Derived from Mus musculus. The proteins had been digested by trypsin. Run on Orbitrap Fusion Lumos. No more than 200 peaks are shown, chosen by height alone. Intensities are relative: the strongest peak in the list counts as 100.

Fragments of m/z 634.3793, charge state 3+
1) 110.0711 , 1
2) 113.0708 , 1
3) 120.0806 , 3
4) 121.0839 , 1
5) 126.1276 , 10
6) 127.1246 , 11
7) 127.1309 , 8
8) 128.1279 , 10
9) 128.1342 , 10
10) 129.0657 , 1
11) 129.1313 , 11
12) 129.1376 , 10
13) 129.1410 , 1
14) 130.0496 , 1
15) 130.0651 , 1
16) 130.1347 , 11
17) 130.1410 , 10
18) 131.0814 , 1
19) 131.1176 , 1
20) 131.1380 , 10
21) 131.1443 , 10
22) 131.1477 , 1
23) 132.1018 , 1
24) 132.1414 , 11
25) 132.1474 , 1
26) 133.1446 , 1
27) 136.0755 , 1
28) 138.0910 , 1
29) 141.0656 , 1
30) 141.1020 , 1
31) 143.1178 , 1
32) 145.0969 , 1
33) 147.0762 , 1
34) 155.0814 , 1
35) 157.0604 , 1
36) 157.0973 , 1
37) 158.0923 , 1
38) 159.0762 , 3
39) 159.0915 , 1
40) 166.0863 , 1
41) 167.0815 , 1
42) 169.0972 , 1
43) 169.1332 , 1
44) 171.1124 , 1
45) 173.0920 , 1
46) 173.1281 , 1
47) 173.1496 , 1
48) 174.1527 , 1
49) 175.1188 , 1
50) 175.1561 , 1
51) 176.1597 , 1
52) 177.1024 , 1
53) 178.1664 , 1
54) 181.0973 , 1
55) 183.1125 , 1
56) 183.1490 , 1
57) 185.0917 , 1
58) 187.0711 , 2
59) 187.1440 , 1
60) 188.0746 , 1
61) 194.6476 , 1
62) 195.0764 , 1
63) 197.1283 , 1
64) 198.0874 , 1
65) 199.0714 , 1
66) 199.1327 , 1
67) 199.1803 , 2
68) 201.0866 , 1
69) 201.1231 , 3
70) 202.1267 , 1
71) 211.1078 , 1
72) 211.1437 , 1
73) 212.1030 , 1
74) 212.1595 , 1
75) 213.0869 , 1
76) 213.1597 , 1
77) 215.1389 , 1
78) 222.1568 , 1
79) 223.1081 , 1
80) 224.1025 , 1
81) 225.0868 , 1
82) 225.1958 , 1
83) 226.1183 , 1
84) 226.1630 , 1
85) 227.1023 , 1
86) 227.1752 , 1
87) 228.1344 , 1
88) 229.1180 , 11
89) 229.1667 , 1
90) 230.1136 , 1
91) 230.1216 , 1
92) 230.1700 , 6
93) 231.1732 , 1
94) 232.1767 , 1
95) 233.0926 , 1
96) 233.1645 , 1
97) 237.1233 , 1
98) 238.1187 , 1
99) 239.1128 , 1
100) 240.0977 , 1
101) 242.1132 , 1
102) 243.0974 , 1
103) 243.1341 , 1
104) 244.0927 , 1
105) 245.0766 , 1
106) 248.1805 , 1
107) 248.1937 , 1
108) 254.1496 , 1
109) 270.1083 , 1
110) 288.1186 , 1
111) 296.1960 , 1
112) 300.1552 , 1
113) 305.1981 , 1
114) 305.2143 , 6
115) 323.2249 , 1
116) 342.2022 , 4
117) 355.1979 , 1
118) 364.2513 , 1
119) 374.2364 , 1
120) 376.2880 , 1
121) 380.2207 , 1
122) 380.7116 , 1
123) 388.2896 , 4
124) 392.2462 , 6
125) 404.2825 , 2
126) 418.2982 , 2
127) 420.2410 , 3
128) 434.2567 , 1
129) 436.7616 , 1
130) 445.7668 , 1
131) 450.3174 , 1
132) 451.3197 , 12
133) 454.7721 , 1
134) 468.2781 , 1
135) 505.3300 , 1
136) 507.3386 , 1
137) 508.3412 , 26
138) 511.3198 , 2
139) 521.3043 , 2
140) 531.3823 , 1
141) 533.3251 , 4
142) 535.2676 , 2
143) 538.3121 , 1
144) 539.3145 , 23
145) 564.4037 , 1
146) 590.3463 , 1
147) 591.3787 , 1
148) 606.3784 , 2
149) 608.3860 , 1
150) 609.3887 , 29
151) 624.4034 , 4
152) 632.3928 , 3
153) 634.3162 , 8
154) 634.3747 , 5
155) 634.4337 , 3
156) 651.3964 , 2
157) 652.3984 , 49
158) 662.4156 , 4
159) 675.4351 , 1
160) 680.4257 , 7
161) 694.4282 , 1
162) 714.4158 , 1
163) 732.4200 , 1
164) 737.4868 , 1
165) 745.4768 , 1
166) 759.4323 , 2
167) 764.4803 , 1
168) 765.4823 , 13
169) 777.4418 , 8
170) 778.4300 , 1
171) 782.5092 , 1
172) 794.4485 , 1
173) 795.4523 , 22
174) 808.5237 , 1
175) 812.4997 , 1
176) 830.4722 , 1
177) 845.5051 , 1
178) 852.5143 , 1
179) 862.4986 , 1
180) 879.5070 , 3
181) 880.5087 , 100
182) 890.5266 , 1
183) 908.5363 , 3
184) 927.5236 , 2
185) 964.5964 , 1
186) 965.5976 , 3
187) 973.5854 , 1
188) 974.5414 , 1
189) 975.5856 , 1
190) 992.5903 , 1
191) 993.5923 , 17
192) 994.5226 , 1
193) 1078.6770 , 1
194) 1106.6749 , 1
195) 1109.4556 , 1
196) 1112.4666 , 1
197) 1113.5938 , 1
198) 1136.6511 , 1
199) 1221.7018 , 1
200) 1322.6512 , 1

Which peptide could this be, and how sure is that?
[TMTpro]-SFLLDLLN[Deamidated]ATGK[TMTpro] (0.99)

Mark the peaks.
120.0806 imm F, 121.0839 imm F iso1, 126.1276 tag reporter, 127.1246 tag reporter, 127.1309 tag reporter, 128.1279 tag reporter, 128.1342 tag reporter, 129.1313 tag reporter, 129.1376 tag reporter, 129.1410 tag reporter, 130.1347 tag reporter, 130.1410 tag reporter, 131.0814 internal TG-CO, 131.1380 tag reporter, 131.1443 tag reporter, 131.1477 tag reporter, 132.1414 tag reporter, 132.1474 tag reporter, 133.1446 tag reporter, 141.0656 internal TG-H2O, 145.0969 internal AT-CO, 155.0814 internal AT-H2O, 159.0762 internal TG, 173.0920 internal AT, 187.0711 internal N[Deamidated]A, 188.0746 internal N[Deamidated]A iso1, 199.1803 internal LL-CO, 201.1231 internal LD-CO, 202.1267 internal LD-CO iso1, 212.1030 internal ATG-H2O, 226.1630 y1 2+, 227.1752 internal LL, 229.1180 internal LD, 230.1136 internal ATG, 230.1216 internal LD iso1, 270.1083 internal N[Deamidated]AT-H2O, 288.1186 internal N[Deamidated]AT, 296.1960 y3-H2O 2+, 300.1552 internal LN[Deamidated]A, 305.1981 y3 2+, 305.2143 cleaved tag, 342.2022 internal LLD, 364.2513 a1, 392.2462 b1, 445.7668 y6-H2O 2+, 451.3197 y1, 454.7721 y6 2+, 508.3412 y2, 521.3043 b2-H2O, 539.3145 b2, 591.3787 y3-H2O, 609.3887 y3, 624.4034 a3, 634.3747 precursor 3+, 652.3984 b3, 662.4156 y4-H2O, 680.4257 y4, 737.4868 a4, 765.4823 b4, 777.4418 y5-H2O, 778.4300 y5-NH3, 795.4523 y5, 852.5143 a5, 862.4986 b5-H2O, 880.5087 b5, 890.5266 y6-H2O, 908.5363 y6, 965.5976 a6, 975.5856 b6-H2O, 993.5923 b6, 1078.6770 a7, 1106.6749 b7, 1136.6511 y8, 1221.7018 b8